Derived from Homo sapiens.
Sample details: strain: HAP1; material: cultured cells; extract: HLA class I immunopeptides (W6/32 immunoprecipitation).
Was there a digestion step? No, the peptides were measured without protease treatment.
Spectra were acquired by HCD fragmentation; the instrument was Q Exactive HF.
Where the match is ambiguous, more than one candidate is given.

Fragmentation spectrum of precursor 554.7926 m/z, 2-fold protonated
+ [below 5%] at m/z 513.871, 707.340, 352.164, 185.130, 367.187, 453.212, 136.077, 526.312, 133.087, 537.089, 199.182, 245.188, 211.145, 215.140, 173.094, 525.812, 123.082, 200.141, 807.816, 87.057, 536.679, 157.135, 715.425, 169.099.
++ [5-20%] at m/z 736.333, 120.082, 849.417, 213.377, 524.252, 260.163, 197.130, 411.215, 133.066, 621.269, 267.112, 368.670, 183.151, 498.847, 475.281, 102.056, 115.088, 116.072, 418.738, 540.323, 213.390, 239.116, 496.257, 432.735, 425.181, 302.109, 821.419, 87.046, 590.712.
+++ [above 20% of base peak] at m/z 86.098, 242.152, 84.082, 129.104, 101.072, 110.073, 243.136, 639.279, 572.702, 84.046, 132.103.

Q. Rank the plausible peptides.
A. GETHVDPIQL
How sure: confident, 99%

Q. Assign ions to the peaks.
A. 84.046 immonium E-H2O | 86.098 immonium L/I | 101.072 immonium Q | 102.056 immonium E | 110.073 immonium H | 132.103 y1 | 242.152 y2-H2O | 243.136 y2-NH3 | 260.163 y2 | 352.164 int HVD | 368.670 b7++ | 425.181 b4 | 453.212 int THVD | 496.257 a5 | 524.252 b5 | 621.269 b6-H2O | 639.279 b6 | 736.333 b7 | 821.419 a8 | 849.417 b8

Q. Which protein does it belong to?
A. Zinc finger homeobox protein 4 (ZFHX4, Q86UP3), residues 3185 to 3194.

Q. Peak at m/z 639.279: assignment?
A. Ion b6 is the peak at m/z 639.279: the first 6 residues (GETHVD), charge 1+.

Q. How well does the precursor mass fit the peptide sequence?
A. By calculation the m/z is 554.7853, which means an error of +13.2 ppm.

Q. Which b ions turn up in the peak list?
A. b4, b5, b6, b7 and b8.